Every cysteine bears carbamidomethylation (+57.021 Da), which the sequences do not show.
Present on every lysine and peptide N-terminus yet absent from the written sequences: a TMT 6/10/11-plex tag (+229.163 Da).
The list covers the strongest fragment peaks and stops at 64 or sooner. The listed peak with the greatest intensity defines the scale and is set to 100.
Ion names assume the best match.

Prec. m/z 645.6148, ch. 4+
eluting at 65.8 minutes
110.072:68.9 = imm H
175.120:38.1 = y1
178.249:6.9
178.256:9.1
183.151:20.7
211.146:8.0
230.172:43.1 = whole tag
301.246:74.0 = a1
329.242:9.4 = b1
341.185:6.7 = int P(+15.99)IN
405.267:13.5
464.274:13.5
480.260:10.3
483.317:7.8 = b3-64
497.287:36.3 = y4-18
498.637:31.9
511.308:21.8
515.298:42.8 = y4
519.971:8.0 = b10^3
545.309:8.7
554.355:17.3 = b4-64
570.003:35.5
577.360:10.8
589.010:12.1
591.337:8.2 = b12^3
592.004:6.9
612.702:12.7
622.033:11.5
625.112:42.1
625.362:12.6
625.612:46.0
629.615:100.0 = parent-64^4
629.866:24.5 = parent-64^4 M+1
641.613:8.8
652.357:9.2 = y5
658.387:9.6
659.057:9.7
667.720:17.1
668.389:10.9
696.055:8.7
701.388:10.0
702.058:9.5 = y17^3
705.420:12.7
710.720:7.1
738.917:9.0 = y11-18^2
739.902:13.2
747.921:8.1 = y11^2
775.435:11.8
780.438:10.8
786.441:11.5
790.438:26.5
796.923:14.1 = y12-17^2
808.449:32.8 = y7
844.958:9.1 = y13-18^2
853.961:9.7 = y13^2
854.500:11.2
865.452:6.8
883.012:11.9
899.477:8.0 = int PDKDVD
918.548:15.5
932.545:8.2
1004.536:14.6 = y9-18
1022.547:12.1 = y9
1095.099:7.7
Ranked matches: {"VM(+15.99)AAVRPDKDVDGVHP(+15.99)INR": "70%", "anything else": "30%"}

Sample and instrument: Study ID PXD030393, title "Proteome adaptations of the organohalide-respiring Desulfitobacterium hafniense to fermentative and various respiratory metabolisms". Species of origin: Desulfitobacterium hafniense DCB-2. The proteins underwent trypsin digestion. The fragmentation method was HCD, and the measurements were made on Orbitrap Fusion Lumos.